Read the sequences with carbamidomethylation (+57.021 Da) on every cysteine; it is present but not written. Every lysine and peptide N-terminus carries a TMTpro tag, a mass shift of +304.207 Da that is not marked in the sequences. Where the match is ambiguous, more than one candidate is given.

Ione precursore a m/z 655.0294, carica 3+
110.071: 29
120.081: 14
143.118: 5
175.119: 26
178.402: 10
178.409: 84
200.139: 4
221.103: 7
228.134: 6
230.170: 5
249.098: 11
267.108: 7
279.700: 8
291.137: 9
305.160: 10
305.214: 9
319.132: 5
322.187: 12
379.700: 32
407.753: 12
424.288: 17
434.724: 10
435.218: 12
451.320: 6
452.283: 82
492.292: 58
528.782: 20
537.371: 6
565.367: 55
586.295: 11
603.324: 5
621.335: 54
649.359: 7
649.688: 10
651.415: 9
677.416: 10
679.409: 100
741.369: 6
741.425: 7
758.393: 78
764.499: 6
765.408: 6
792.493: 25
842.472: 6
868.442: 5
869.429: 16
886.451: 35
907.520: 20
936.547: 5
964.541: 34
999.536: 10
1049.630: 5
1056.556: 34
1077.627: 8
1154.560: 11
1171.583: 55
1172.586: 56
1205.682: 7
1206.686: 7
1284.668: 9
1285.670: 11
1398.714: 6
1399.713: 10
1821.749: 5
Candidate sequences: {"FINLN[Deamidated]GLQHEGIFR": "confident"}
Modifications: deamidation on N5; Formula: C84[13C]7H140N22[15N]2O24; Calculated monoisotopic mass: 1962.0648 Da; Precursor mass error: +0.8 ppm; Matched intensity: 84%; Backbone bonds with an ion: 12 of 13; Protein: Rho GTPase-activating protein 4 (ARHGAP4, P98171); Species: Homo sapiens; Residues whose order the peaks leave open: G11-I12
Ions assigned:
175.119	y(1)
322.187	y(2)
492.292	y(4)
621.335	y(5)
758.393	y(6)
379.700	y(6)²⁺
886.451	y(7)
999.536	y(8)
1056.556	y(9)
528.782	y(9)²⁺
1171.583	y(10)
586.295	y(10)²⁺
1284.668	y(11)
1398.714	y(12)
452.283	b(1)
565.367	b(2)
679.409	b(3)
792.493	b(4)
907.520	b(5)
964.541	b(6)
1077.627	b(7)
1205.682	b(8)
305.160	y(2)-NH3
603.324	y(5)-H2O
741.369	y(6)-NH3
868.442	y(7)-H2O
869.429	y(7)-NH3
434.724	y(7)-H2O²⁺
435.218	y(7)-NH3²⁺
1154.560	y(10)-NH3
424.288	a(1)
537.371	a(2)
651.415	a(3)
764.499	a(4)
936.547	a(6)
1049.630	a(7)
200.139	IN-CO internal
228.134	IN internal
249.098	HE-H2O internal
267.108	HE internal
110.071	immonium H
120.081	immonium F
305.214	tag ion
1172.586	y(10) M+1
1206.686	b(8) M+1
1285.670	y(11) M+1
1399.713	y(12) M+1

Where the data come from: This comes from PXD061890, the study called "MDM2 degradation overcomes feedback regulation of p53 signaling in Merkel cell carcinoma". The material is from Homo sapiens. Enzymatic digestion was performed using trypsin. The instrument in this experiment was Orbitrap Fusion Lumos; ions were fragmented by HCD.